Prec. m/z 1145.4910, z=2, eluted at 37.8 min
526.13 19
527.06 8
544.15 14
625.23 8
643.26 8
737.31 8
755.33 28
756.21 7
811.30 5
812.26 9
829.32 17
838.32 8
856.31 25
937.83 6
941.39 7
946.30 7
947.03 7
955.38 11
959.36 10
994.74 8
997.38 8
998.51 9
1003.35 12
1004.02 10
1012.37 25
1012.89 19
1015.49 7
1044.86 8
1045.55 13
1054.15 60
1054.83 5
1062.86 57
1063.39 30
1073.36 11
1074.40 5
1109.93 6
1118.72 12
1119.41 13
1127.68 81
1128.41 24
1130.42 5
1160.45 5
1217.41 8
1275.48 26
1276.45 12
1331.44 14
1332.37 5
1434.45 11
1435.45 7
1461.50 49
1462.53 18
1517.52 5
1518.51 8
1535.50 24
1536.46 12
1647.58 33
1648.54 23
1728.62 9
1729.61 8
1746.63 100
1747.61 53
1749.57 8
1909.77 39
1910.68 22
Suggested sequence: SHSTQTLTCNSDGEWVYNTF
Probability: 0.99
Modified residues: none | Formula: C98H140N26O36S | Calculated monoisotopic mass: 2288.9644 Da | Precursor mass error: +1.3 ppm | Intensity explained: 66% | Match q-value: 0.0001 | From protein: C4b-binding protein alpha chain (C4BPA, P04003) | Protein positions: 88-107 | Species: Homo sapiens | Precursor neutral mass: 2288.967 Da | Specificity: one end was not made by the enzyme | Order taken from the database: S1-Q5, T6-L7, G13-E14
Assignments: 526.13: y4-H2O; 527.06: y4-H2O M+1; 544.15: y4; 643.26: y5; 737.31: b7-H2O; 755.33: b7; 756.21: b7 M+1; 811.30: y6-H2O; 812.26: y6-NH3; 829.32: y6; 838.32: b8-H2O; 856.31: b8; 955.38: b17^2; 959.36: b9; 997.38: y8-H2O; 1012.37: b18^2; 1015.49: y8; 1062.86: b19^2; 1073.36: b10; 1074.40: b10 M+1; 1130.42: y9; 1160.45: b11; 1217.41: y10; 1275.48: b12; 1276.45: b12 M+1; 1331.44: y11; 1434.45: y12; 1435.45: y12 M+1; 1461.50: b14; 1462.53: b14 M+1; 1517.52: y13-H2O; 1518.51: y13-NH3; 1535.50: y13; 1536.46: y13 M+1; 1647.58: b15; 1728.62: b16-H2O; 1746.63: b16; 1747.61: b16 M+1; 1749.57: y15; 1909.77: b17; 1910.68: b17 M+1

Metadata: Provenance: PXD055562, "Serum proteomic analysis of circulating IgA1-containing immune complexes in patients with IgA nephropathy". Origin (species): Homo sapiens. The proteins were cleaved with trypsin. MS instrument: LTQ Orbitrap Velos. Fragments were measured at unit resolution, so match them within 0.5 m/z.